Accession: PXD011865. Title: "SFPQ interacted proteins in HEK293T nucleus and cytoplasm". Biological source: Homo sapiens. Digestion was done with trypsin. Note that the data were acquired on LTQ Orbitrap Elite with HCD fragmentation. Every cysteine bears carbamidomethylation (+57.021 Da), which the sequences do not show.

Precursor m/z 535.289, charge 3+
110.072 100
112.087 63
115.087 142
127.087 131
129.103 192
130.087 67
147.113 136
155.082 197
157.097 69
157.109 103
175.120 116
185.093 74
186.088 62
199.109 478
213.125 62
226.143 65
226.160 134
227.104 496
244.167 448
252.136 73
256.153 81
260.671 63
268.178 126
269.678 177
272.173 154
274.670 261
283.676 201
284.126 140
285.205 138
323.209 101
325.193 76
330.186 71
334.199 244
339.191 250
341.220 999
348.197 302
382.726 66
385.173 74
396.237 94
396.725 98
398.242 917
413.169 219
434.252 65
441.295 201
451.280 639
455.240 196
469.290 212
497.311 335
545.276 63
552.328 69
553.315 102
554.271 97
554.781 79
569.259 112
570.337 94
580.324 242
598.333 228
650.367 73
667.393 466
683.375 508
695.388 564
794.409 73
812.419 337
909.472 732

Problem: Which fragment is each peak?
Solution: 147.113 is y1 +K; 244.167 is y2 +P; 341.220 is y3 +P; 398.242 is y4 +G; 497.311 is y5 +V; 683.375 is y7 +GE; 812.419 is y8 +E; 909.472 is y9 +P; 455.240 is y9(2+); 285.205 is b2 +RK; 469.290 is b4 +PS; 283.676 is b5(2+) +P; 695.388 is b6 +E; 348.197 is b6(2+); 396.725 is b7(2+) +P; 129.103 is y1-H2O; 130.087 is y1-NH3; 323.209 is y3-H2O; 794.409 is y8-H2O; 268.178 is b2-NH3; 451.280 is b4-H2O; 226.143 is b4-H2O(2+); 274.670 is b5-H2O(2+); 339.191 is b6-H2O(2+); 545.276 is b10-H2O(2+); 441.295 is a4; 667.393 is a6; 127.087 is int GP-CO; 155.082 is int GP; 157.097 is int VG; 185.093 is int PS; 199.109 is int PE-CO; 227.104 is int PE; 252.136 is int GPP; 284.126 is int PEG; 413.169 is int EPEG; 569.259 is int PEGEVG; 112.087 is imm R-NH3

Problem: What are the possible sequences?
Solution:
- RKPSPEPEGEVGPPK | high

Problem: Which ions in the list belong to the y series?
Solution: y1, y2, y3, y4, y5, y7, y8 and y9.

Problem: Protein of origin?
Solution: Interferon regulatory factor 2-binding protein 2 (IRF2BP2, Q7Z5L9), residues 357 to 371.

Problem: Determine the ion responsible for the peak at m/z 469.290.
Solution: The ion b4 accounts for m/z 469.290: the first 4 residues (RKPS), charge 1+.